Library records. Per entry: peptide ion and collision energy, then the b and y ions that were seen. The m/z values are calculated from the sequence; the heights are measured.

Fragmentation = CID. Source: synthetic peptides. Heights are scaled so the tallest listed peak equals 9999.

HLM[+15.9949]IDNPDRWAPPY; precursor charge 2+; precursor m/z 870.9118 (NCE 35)
  251.150 (100) b2
  279.134 (935) y2
  376.187 (5678) y3
  398.186 (62) b3
  419.200 (11) b7(2+)
  447.224 (143) y4
  452.719 (6) y7(2+)
  501.246 (5) y8(2+)
  511.270 (138) b4
  554.764 (66) b9(2+)
  558.267 (8) y9(2+)
  615.781 (44) y10(2+)
  626.297 (987) b5
  633.303 (88) y5
  647.803 (126) b10(2+)
  672.323 (22) y11(2+)
  683.322 (1065) b11(2+)
  731.848 (2052) b12(2+)
  740.340 (517) b6
  780.375 (494) b13(2+)
  789.404 (817) y6
  802.382 (40) y13(2+)
  837.392 (58) b7
  904.431 (32) y7
  952.419 (523) b8
  1001.484 (609) y8
  1108.520 (203) b9
  1115.527 (1445) y9
  1230.554 (376) y10
  1294.600 (424) b10
  1343.638 (239) y11
  1365.637 (9999) b11
  1462.690 (43) b12
  1490.673 (519) y12
  1603.757 (55) y13

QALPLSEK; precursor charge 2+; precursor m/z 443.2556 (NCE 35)
  147.113 (130) y1
  200.103 (343) b2
  276.155 (285) y2
  287.166 (5268) y5(2+)
  313.187 (641) b3
  343.708 (863) y6(2+)
  363.187 (1549) y3
  379.226 (18) y7(2+)
  410.240 (12) b4
  476.271 (714) y4
  523.324 (16) b5
  573.324 (9999) y5
  610.356 (154) b6
  686.408 (1114) y6
  739.398 (124) b7
  757.445 (119) y7

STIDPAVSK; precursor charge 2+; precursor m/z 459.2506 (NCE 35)
  147.113 (47) y1
  189.087 (3059) b2
  202.629 (1) y4(2+)
  234.145 (774) y2
  251.155 (88) y5(2+)
  302.171 (306) b3
  308.669 (4) y6(2+)
  333.213 (132) y3
  365.211 (1734) y7(2+)
  404.250 (55) y4
  415.735 (477) y8(2+)
  417.198 (1267) b4
  501.303 (2956) y5
  514.251 (11) b5
  585.288 (91) b6
  616.330 (5517) y6
  684.356 (801) b7
  729.414 (9999) y7
  771.388 (101) b8
  830.462 (39) y8

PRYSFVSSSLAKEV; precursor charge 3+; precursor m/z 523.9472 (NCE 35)
  209.116 (11) b3(2+)
  247.129 (297) y2
  254.161 (42) b2
  280.176 (69) y5(2+)
  323.692 (171) y6(2+)
  326.166 (118) b5(2+)
  367.208 (334) y7(2+)
  375.224 (1210) y3
  375.700 (1210) b6(2+)
  410.724 (698) y8(2+)
  417.224 (148) b3
  419.216 (778) b7(2+)
  446.261 (2988) y4
  460.258 (231) y9(2+)
  462.732 (450) b8(2+)
  504.257 (380) b4
  506.248 (3335) b9(2+)
  559.345 (1150) y5
  562.790 (1092) b10(2+)
  577.309 (40) y11(2+)
  598.309 (948) b11(2+)
  646.377 (918) y6
  651.325 (511) b5
  662.356 (1422) b12(2+)
  726.878 (9999) b13(2+)
  733.409 (350) y7
  736.891 (79) y13(2+)
  750.393 (687) b6
  820.441 (698) y8
  837.425 (243) b7
  919.509 (18) y9
  924.457 (108) b8
  1011.489 (67) b9
  1124.573 (10) b10
  1195.611 (47) b11

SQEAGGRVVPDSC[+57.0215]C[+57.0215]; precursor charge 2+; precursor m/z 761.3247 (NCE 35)
  216.098 (10) b2
  339.079 (147) y2
  345.140 (34) b3
  393.199 (2) b8(2+)
  416.178 (33) b4
  426.111 (143) y3
  473.199 (14) b5
  491.259 (3) b10(2+)
  530.221 (13) b6
  541.138 (45) y4
  589.258 (5) y11(2+)
  592.289 (23) b12(2+)
  638.191 (9062) y5
  653.779 (72) y12(2+)
  672.304 (438) b13(2+)
  686.322 (152) b7
  717.809 (32) y13(2+)
  737.259 (406) y6
  785.390 (446) b8
  836.328 (112) y7
  884.458 (9999) b9
  981.511 (87) b10
  992.429 (33) y8
  1049.450 (65) y9
  1096.538 (276) b11
  1106.472 (231) y10
  1177.509 (149) y11
  1183.570 (239) b12
  1306.551 (121) y12
  1343.601 (183) b13

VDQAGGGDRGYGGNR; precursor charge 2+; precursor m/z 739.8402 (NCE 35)
  215.103 (9) b2
  289.162 (26) y2
  343.161 (164) b3
  346.183 (22) y3
  390.199 (675) y7(2+)
  403.205 (189) y4
  414.198 (79) b4
  447.712 (26) y8(2+)
  457.210 (2) b10(2+)
  471.220 (13) b5
  476.223 (41) y9(2+)
  504.734 (67) y10(2+)
  528.241 (11) b6
  533.245 (182) y11(2+)
  538.741 (7) b11(2+)
  566.268 (99) y5
  567.252 (55) b12(2+)
  568.763 (209) y12(2+)
  585.263 (57) b7
  623.290 (1589) y6
  632.792 (9999) y13(2+)
  652.784 (27) b14(2+)
  690.306 (138) y14(2+)
  700.290 (469) b8
  779.391 (668) y7
  856.391 (225) b9
  894.418 (121) y8
  913.412 (44) b10
  951.439 (3) y9
  1065.482 (39) y11
  1076.476 (202) b11
  1133.497 (51) b12
  1136.519 (13) y12
  1190.518 (46) b13
  1264.578 (3) y13
  1304.561 (231) b14

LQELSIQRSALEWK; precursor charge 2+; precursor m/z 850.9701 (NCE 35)
  242.150 (176) b2
  333.192 (3027) y2
  371.193 (877) b3
  445.248 (242) y7(2+)
  462.235 (690) y3
  484.277 (326) b4
  509.277 (62) y8(2+)
  528.296 (142) b9(2+)
  563.814 (252) b10(2+)
  571.309 (297) b5
  575.319 (937) y4
  609.336 (213) y10(2+)
  620.356 (406) b11(2+)
  646.356 (485) y5
  665.878 (2293) y11(2+)
  684.393 (515) b6
  684.878 (515) b12(2+)
  730.399 (1628) y12(2+)
  733.388 (846) y6
  777.917 (676) b13(2+)
  794.428 (1189) y13(2+)
  812.451 (147) b7
  889.489 (1208) y7
  968.552 (867) b8
  1017.548 (1334) y8
  1055.584 (549) b9
  1126.621 (1771) b10
  1130.632 (873) y9
  1217.664 (1758) y10
  1239.706 (3484) b11
  1330.748 (700) y11
  1368.748 (9999) b12
  1459.790 (850) y12
  1554.828 (1405) b13
  1587.849 (4) y13

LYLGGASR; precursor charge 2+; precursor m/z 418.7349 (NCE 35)
  175.119 (51) y1
  195.608 (1) y4(2+)
  262.151 (132) y2
  277.155 (5463) b2
  280.661 (344) y6(2+)
  333.188 (108) y3
  362.193 (203) y7(2+)
  390.210 (2849) y4
  390.239 (2849) b3
  447.231 (4411) y5
  447.260 (4411) b4
  504.282 (77) b5
  560.315 (9999) y6
  575.319 (113) b6
  662.351 (56) b7
  723.378 (313) y7

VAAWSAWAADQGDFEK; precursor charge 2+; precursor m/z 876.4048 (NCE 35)
  276.155 (276) y2
  423.224 (1106) y3
  428.229 (721) b4
  455.201 (64) y8(2+)
  515.261 (1384) b5
  538.251 (1311) y4
  586.298 (2372) b6
  595.272 (2768) y5
  619.278 (96) y11(2+)
  662.794 (95) y12(2+)
  723.331 (2433) y6
  755.833 (2478) y13(2+)
  772.378 (3613) b7
  791.352 (1534) y14(2+)
  826.871 (584) y15(2+)
  838.358 (6371) y7
  843.415 (4914) b8
  909.395 (7738) y8
  914.452 (2342) b9
  980.432 (9999) y9
  1029.479 (1525) b10
  1157.537 (2008) b11
  1166.511 (8568) y10
  1214.559 (748) b12
  1237.548 (3191) y11
  1324.580 (4563) y12
  1329.586 (1265) b13
  1476.654 (1033) b14
  1510.660 (297) y13
  1581.697 (223) y14
  1605.697 (1075) b15

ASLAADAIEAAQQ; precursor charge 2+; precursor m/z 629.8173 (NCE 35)
  272.160 (257) b3
  275.135 (920) y2
  343.198 (873) b4
  346.172 (937) y3
  414.235 (1477) b5
  417.209 (1715) y4
  529.262 (5912) b6
  546.252 (9096) y5
  600.299 (3078) b7
  659.336 (2627) y6
  713.383 (9999) b8
  730.373 (1805) y7
  842.425 (3359) b9
  845.400 (1809) y8
  913.463 (2015) b10
  916.437 (1059) y9
  984.500 (2961) b11
  987.474 (510) y10
  1100.558 (7) y11
  1112.558 (4587) b12